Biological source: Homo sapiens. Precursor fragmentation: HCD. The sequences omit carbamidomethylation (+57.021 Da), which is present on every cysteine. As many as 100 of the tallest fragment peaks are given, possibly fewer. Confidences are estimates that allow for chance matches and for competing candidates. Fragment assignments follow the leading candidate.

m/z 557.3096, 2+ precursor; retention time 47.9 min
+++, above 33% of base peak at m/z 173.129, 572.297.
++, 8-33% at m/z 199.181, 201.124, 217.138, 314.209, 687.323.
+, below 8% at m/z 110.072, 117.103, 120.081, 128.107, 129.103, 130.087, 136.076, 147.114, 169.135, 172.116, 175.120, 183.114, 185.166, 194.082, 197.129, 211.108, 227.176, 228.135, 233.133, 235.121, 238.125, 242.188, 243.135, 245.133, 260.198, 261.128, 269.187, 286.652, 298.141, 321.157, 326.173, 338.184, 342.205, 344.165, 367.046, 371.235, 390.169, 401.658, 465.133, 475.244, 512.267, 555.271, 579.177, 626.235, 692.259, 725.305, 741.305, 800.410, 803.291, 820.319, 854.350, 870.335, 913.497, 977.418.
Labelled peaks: 175.120 = y1 +R | 338.184 = y2 +Y | 475.244 = y3 +H | 572.297 = y4 +P | 286.652 = y4²⁺ | 687.323 = y5 +D | 344.165 = y5²⁺ | 800.410 = y6 +L | 913.497 = y7 +L | 201.124 = b2 +SL | 314.209 = b3 +L | 321.157 = y2-NH3 | 555.271 = y4-NH3 | 183.114 = b2-H2O | 173.129 = a2 | 199.181 = internal LL-CO | 227.176 = internal LL | 235.121 = internal PH | 326.173 = internal LDP | 342.205 = internal LLD | 110.072 = H immonium | 136.076 = Y immonium
First choice: SLLLDPHYR (prob. 99%)
Modifications: none
Molecular formula: C51H80N14O14
Theoretical neutral mass: 1112.5978 Da
Error: +6.1 ppm
Matched intensity: 71%
Protein match: Phosphatidylinositol-3-phosphate phosphatase MTMR7 (MTMR7, Q9Y216)
Organism: Homo sapiens
Neutral mass: 1112.605 Da